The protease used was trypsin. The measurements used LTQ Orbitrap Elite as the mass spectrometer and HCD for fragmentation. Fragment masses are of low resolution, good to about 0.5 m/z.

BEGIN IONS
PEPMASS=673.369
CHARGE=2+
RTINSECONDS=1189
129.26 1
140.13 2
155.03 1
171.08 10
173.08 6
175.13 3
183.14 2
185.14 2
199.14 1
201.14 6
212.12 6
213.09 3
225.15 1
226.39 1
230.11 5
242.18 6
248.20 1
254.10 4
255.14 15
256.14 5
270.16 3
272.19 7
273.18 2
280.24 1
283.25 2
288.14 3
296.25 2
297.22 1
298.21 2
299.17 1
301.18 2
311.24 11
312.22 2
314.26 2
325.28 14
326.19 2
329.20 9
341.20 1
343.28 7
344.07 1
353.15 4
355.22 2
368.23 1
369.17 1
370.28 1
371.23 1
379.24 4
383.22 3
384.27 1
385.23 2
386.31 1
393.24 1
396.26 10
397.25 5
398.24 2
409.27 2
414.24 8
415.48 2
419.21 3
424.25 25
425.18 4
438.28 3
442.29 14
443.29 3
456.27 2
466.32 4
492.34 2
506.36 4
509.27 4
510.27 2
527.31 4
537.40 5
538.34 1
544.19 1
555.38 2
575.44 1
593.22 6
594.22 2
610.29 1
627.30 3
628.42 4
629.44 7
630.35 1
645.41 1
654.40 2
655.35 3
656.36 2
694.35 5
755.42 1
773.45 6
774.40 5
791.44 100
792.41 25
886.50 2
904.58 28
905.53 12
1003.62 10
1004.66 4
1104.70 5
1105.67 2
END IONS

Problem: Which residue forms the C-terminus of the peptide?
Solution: Lysine, K.

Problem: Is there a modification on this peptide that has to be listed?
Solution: No.

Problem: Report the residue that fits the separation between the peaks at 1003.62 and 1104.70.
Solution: Measured gap 101.08 versus residue mass 101.05: a match to threonine (T).

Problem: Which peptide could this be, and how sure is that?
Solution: LGATVIPTSSGNTK
Est. probability: 0.99
Alternatives: none

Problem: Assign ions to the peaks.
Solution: 171.08 is b2; 230.11 is y2-H2O; 242.18 is b3; 325.28 is b4-H2O; 343.28 is b4; 396.26 is y8²⁺; 414.24 is a5; 419.21 is y4; 424.25 is b5-H2O; 425.18 is b5-H2O iso1; 442.29 is b5; 443.29 is b5 iso1; 506.36 is y5; 527.31 is a6; 537.40 is b6-H2O; 538.34 is b6-H2O iso1; 593.22 is y6; 594.22 is y6 iso1; 694.35 is y7; 773.45 is y8-H2O; 791.44 is y8; 792.41 is y8 iso1; 904.58 is y9; 905.53 is y9 iso1; 1003.62 is y10; 1004.66 is y10 iso1; 1104.70 is y11; 1105.67 is y11 iso1

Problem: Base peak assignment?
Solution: Peak m/z 791.44 -> y8: the last 8 residues (PTSSGNTK), charge 1+.

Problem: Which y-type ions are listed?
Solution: y4, y5, y6, y7, y8, y9, y10 and y11.

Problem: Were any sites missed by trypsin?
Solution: None.